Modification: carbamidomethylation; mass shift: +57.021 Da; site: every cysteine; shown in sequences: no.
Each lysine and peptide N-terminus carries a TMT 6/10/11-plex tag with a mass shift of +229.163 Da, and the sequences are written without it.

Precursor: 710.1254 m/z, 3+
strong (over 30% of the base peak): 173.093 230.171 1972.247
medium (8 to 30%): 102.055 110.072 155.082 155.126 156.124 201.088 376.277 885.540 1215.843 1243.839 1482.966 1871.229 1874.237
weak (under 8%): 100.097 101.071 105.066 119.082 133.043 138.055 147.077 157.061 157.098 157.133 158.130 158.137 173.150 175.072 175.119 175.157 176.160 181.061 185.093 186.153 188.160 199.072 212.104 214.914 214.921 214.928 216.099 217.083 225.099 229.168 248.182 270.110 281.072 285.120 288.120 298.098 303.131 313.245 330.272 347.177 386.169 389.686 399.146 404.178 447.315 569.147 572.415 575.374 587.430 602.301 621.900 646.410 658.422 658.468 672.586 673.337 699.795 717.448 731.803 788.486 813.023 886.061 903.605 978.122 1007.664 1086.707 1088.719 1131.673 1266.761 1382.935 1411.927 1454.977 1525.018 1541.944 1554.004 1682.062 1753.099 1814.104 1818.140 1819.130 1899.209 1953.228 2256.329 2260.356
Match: KAAPVPSKSQAK
Posterior probability: 90%
Modifications: only the fixed ones
Error: -0.3 ppm
Matched intensity: 19%
Bonds covered: 5 of 11
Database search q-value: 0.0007
Protein match: Inactive tyrosine-protein kinase PRAG1 (PRAG1, Q86YV5)
Protein's organism: Homo sapiens
Observed mass: 2127.354 Da
Explained peaks: Q immonium = 101.071, cleaved tag = 230.171, y1 = 376.277, y2 = 447.315, y3 = 575.374, b1 = 587.430, b2 = 658.468, y11 = 1541.944, b9 = 1554.004, b10 = 1682.062, b11 = 1753.099

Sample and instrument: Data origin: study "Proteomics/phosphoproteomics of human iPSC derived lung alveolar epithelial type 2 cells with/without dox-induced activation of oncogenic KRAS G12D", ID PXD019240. The analysed material came from Homo sapiens. Conditions of this sample: strain: iPSC line with NKX2-1 GFP and SFTPC tdTomato reporters; material: iPSC-derived alveolar epithelial type 2 cells; genotype: doxycycline-inducible KRAS G12D in AAVS1; extract: whole proteome; tmt mix: doxycycline vs vehicle. Proteolysis: trypsin. Recorded on Q Exactive HF-X. Fragments with a clear isotope pattern were recalculated as singly charged ions.